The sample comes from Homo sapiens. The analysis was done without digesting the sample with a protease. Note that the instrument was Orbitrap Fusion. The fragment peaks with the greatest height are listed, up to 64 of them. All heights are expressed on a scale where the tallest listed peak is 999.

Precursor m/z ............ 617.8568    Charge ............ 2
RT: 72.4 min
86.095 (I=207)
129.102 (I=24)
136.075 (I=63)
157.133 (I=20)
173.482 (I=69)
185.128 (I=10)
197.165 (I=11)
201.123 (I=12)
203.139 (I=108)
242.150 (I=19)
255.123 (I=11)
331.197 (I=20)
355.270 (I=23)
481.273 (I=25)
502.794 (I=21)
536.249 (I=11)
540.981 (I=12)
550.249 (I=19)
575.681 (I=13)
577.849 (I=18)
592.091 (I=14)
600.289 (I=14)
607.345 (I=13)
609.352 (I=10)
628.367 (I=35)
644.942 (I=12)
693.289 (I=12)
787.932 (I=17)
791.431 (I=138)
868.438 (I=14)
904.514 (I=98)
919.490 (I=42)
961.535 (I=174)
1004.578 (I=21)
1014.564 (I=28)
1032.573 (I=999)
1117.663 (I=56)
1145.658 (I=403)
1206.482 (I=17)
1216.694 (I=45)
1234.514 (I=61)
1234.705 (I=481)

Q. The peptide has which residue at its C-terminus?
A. Alanine, symbol A.

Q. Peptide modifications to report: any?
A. No, none.

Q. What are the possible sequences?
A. KLISGEYIGALA
ID confidence: 99%
Not ruled out: nothing close

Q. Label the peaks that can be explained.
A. 86.095: imm L/I; 136.075: imm Y; 185.128: y2-H2O; 201.123: int. IS; 203.139: y2; 242.150: int. IGA; 331.197: y4; 355.270: b3; 481.273: b9(2+); 607.345: y6; 628.367: b6; 791.431: b7; 904.514: b8; 961.535: b9; 1004.578: a10; 1014.564: b10-H2O; 1032.573: b10; 1117.663: a11; 1145.658: b11; 1234.705: precursor

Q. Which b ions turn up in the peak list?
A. b3, b6, b7, b8, b9, b10 and b11.

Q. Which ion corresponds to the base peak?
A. m/z 1032.573 is labelled b10, which refers to the first 10 residues (KLISGEYIGA), charge 1+.

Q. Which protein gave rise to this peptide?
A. Isovaleryl-CoA dehydrogenase, mitochondrial (IVD, P26440), residues 155 to 166.

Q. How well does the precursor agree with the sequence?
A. Computed m/z 617.8557, giving +1.7 ppm error.